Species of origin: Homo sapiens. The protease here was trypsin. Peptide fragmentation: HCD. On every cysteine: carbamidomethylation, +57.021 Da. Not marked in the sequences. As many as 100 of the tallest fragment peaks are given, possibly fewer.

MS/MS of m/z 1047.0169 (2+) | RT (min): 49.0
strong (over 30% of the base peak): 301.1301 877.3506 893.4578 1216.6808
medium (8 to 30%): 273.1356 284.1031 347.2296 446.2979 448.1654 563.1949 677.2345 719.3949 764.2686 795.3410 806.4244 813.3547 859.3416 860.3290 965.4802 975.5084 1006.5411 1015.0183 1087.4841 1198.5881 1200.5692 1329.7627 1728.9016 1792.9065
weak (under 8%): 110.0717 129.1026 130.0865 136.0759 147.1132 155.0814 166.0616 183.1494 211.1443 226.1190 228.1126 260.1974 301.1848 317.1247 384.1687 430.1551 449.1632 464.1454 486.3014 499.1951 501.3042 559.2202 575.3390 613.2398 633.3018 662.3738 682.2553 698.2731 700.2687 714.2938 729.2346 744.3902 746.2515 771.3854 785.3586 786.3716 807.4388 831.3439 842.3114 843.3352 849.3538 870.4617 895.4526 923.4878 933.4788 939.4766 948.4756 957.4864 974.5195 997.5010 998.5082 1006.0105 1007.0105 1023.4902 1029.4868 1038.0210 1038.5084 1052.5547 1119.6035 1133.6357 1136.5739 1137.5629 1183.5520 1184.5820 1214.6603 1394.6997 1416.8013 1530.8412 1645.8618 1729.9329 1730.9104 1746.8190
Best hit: YHM(+15.99)DNSLPIISSGSEVSLK (0.99)
Molecular formula: C90H145N23O32S
Theoretical neutral mass: 2092.0147 Da
Mass error: +2.2 ppm
Matched intensity: 76%
From protein: SHC-transforming protein 4 (SHC4, Q6S5L8)
Location: 596-614
Protein's organism: Homo sapiens
Neutral mass: 2092.019 Da
Assignments: 147.1132 [y1 +K] | 260.1974 [y2 +L] | 347.2296 [y3 +S] | 446.2979 [y4 +V] | 575.3390 [y5 +E] | 662.3738 [y6 +S] | 719.3949 [y7 +G] | 806.4244 [y8 +S] | 893.4578 [y9 +S] | 1006.5411 [y10 +I] | 1216.6808 [y12 +PI] | 1329.7627 [y13 +L] | 1416.8013 [y14 +S] | 1530.8412 [y15 +N] | 1645.8618 [y16 +D] | 1792.9065 [y17 +M(+15.99)] | 965.4802 [y18²⁺ +H] | 301.1301 [b2 +YH] | 448.1654 [b3 +M(+15.99)] | 563.1949 [b4 +D] | 677.2345 [b5 +N] | 764.2686 [b6 +S] | 877.3506 [b7 +L] | 1087.4841 [b9 +PI] | 1200.5692 [b10 +I] | 1746.8190 [b16] | 129.1026 [y1-H2O] | 130.0865 [y1-NH3] | 1728.9016 [y17-CH4SO] | 933.4788 [y18-CH4SO²⁺] | 384.1687 [b3-CH4SO] | 430.1551 [b3-H2O] | 499.1951 [b4-CH4SO] | 613.2398 [b5-CH4SO] | 700.2687 [b6-CH4SO] | 746.2515 [b6-H2O] | 813.3547 [b7-CH4SO] | 859.3416 [b7-H2O] | 860.3290 [b7-NH3] | 1023.4902 [b9-CH4SO] | 1136.5739 [b10-CH4SO] | 1183.5520 [b10-NH3] | 273.1356 [a2] | 849.3538 [a7] | 1015.0183 [parent-CH4SO²⁺] | 1038.0210 [parent-H2O²⁺] | 1038.5084 [parent-NH3²⁺] | 183.1494 [int LP-CO] | 211.1443 [int LP] | 464.1454 [int M(+15.99)DNS] | 110.0717 [immonium H] | 136.0759 [immonium Y]